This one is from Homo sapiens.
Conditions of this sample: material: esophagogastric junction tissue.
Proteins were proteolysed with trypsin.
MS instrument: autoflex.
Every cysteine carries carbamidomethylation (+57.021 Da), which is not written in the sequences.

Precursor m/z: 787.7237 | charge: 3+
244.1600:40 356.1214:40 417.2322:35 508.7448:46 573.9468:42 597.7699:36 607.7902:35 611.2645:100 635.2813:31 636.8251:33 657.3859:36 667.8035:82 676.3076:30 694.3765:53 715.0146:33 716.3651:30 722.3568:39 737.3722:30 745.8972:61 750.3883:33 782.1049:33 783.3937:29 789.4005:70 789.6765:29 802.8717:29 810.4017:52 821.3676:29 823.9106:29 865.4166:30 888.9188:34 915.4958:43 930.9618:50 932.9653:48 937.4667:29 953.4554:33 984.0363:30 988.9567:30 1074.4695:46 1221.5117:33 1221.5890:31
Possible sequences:
  LSLHEYMSMELLQEAGVSVPK, probability 35%
Precursor neutral mass: 2360.149 Da
Peaks accounted for:
611.2645 → b10++
657.3859 → y7
667.8035 → b11++
1074.4695 → b9-H2O
1221.5117 → b10